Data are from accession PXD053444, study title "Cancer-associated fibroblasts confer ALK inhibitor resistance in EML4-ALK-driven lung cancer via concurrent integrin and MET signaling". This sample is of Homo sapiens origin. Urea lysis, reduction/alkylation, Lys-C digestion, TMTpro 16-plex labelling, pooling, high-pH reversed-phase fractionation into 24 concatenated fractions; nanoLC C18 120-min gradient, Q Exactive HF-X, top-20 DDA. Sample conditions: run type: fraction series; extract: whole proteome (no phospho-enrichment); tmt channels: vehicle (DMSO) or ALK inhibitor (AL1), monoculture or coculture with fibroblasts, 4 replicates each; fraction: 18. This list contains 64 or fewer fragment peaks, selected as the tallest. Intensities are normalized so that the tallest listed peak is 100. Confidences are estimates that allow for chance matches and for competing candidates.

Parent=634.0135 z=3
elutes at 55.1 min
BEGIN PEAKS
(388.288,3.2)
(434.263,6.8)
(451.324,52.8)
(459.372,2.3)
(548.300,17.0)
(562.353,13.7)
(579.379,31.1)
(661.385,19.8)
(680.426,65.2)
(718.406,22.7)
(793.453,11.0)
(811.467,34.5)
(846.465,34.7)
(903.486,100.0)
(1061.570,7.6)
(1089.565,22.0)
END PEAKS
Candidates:
1. [TMTpro]-ENLGQGWMTQK[TMTpro] - 0.99
Calculated mass: 1899.0170 Da | Explained intensity: 97% | Bonds covered: 9 of 10 | Protein: Epoxide hydrolase 1 (EPHX1, P07099) | Protein positions: 376-386 | Organism: Homo sapiens
Marked peaks:
BEGIN PEAKS
(388.288,3.2) <unassigned>
(434.263,6.8) <unassigned>
(451.324,52.8) <y_1>
(459.372,2.3) <unassigned>
(548.300,17.0) <b_2>
(562.353,13.7) <y_2-NH3>
(579.379,31.1) <y_2>
(661.385,19.8) <b_3>
(680.426,65.2) <y_3>
(718.406,22.7) <b_4>
(793.453,11.0) <y_4-H2O>
(811.467,34.5) <y_4>
(846.465,34.7) <b_5>
(903.486,100.0) <b_6>
(1061.570,7.6) <a_7>
(1089.565,22.0) <b_7>
END PEAKS